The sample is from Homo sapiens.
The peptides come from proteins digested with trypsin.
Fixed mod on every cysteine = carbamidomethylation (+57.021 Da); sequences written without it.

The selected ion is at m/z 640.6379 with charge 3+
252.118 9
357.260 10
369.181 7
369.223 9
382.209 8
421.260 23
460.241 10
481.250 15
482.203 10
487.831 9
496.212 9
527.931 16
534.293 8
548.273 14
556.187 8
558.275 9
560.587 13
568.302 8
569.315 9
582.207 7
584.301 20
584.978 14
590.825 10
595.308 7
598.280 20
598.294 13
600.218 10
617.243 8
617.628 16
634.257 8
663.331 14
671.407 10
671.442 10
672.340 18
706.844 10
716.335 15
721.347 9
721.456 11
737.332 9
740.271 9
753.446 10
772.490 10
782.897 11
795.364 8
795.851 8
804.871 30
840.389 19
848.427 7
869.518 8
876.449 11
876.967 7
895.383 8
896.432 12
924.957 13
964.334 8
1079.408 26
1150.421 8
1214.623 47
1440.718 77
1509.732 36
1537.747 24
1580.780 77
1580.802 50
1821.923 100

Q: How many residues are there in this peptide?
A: Peptide length = 18 residues.

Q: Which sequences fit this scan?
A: AGLAS(+79.97)PEEEDAVGKEPLK
Assignment confidence: 99%

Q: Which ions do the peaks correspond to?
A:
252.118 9 ?
357.260 10 ?
369.181 7 ?
369.223 9 ?
382.209 8 b5-H3PO4
421.260 23 y8²⁺
460.241 10 ?
481.250 15 ?
482.203 10 ?
487.831 9 ?
496.212 9 ?
527.931 16 ?
534.293 8 y10-H2O²⁺
548.273 14 ?
556.187 8 ?
558.275 9 ?
560.587 13 ?
568.302 8 ?
569.315 9 ?
582.207 7 ?
584.301 20 ?
584.978 14 ?
590.825 10 ?
595.308 7 ?
598.280 20 ?
598.294 13 ?
600.218 10 int. PEEED
617.243 8 ?
617.628 16 ?
634.257 8 ?
663.331 14 y12-H2O²⁺
671.407 10 y6
671.442 10 ?
672.340 18 y12²⁺
706.844 10 ?
716.335 15 ?
721.347 9 ?
721.456 11 ?
737.332 9 ?
740.271 9 ?
753.446 10 y7-NH3
772.490 10 ?
782.897 11 ?
795.364 8 y14-H2O²⁺
795.851 8 y14-NH3²⁺
804.871 30 ?
840.389 19 ?
848.427 7 ?
869.518 8 ?
876.449 11 ?
876.967 7 ?
895.383 8 ?
896.432 12 y16²⁺
924.957 13 ?
964.334 8 ?
1079.408 26 b10
1150.421 8 b11
1214.623 47 y11
1440.718 77 y13
1509.732 36 y14-H3PO4
1537.747 24 ?
1580.780 77 y15-H3PO4
1580.802 50 ?
1821.923 100 ?

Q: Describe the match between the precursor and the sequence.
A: Theory gives m/z 640.6381; the error is then -0.3 ppm.

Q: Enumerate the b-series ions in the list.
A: b10 and b11.